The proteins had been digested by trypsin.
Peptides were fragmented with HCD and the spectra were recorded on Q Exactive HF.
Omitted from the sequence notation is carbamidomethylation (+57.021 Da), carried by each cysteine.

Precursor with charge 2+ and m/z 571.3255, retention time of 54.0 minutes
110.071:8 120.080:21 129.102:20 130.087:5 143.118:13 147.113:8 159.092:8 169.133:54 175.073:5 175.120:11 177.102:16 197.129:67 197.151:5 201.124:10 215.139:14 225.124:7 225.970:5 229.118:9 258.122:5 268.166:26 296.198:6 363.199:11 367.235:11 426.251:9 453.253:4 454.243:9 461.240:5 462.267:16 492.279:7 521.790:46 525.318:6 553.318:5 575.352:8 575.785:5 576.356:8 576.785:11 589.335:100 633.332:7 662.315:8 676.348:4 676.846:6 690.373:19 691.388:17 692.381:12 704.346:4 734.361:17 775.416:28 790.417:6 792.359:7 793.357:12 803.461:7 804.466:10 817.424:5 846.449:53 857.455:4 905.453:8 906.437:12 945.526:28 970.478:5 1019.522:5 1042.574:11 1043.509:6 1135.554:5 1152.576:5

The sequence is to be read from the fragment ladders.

With a charge of 2+, the precursor at m/z 571.3255 amounts to 1140.636 Da as a neutral molecule.

y series read C-terminus first; origin at water plus a proton (19.018):
y1 147.113: +128.095 = K
y(n) 492.279: +345.166 = a gap, left open
y(n) 589.335: +97.056 = P
y(n) 775.416: +186.081 = W
y(n) 846.449: +71.033 = A
y(n) 945.526: +99.077 = V
y(n) 1042.574: +97.048 = P
Between the last y ion and the whole peptide (MH+): 99.07 = V

b ladder (N-terminus first), start = proton (1.007):
b2 197.129: +196.122 = perhaps P + V (order unknown)
b3 296.198: +99.069 = V
b4 367.235: +71.037 = A
b5 553.318: +186.083 = W

These singly charged ions give only part of the sequence: VPVAWP(345.166 Da)K.

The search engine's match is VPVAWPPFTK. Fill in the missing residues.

PFT weighs 345.169, for the gap of 345.166.
Peptide mass: 1140.633 Da (calculated).

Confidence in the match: 0.99
Ion assignments:
  147.113 y1
  492.279 y4
  589.335 y5
  775.416 y6
  846.449 y7
  945.526 y8
  1042.574 y9
  521.790 y9 2+
  197.129 b2
  296.198 b3
  367.235 b4
  553.318 b5
  129.102 y1-H2O
  130.087 y1-NH3
  169.133 a2
  525.318 a5
  258.122 internal AW
  268.166 internal PVA
  454.243 internal PVAW
  120.080 immonium F
  159.092 immonium W
Looks chimeric with: GFGSDKEAILDLVTSR/3 at m/z 569.97, with y1 175.120, y3 363.199, y4 462.267, y5 575.352, b8 792.359, y7 803.461